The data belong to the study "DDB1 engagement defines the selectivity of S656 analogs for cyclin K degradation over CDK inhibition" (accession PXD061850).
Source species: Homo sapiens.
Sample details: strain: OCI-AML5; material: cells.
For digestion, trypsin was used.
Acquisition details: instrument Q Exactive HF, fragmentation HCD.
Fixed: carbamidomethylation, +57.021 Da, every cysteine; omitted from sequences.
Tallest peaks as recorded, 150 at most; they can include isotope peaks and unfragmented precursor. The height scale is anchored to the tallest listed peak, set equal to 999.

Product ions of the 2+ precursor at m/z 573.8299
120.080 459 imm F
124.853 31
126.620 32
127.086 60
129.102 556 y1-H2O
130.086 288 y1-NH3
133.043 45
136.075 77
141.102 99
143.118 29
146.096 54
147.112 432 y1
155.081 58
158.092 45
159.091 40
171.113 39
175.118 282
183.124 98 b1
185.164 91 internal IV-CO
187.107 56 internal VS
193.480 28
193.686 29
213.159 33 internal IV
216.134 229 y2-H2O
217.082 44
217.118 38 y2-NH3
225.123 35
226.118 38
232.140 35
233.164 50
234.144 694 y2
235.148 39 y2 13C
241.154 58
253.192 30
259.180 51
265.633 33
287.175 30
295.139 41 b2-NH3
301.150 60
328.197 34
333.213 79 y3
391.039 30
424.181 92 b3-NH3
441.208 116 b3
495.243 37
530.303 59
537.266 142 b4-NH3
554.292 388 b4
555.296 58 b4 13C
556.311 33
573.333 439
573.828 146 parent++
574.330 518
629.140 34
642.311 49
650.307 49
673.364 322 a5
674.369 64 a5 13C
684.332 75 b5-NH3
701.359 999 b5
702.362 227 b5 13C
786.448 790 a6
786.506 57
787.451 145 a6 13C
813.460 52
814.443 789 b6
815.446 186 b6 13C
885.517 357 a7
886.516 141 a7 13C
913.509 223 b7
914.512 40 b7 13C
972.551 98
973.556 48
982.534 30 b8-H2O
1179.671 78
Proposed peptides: {"[Delta:H(2)C(2)]-REELFIVSK": "fairly high, 85%"}
Modified residues: an acetaldehyde adduct on the N-terminus
Calculated monoisotopic mass: 1145.6445 Da
Precursor mass error: +0.7 ppm
Matched intensity: 74%
Source protein: Aldo-keto reductase family 1 member B1 (AKR1B1, P15121)
Protein positions: 70-78
Organism: Homo sapiens
Neutral mass: 1145.645 Da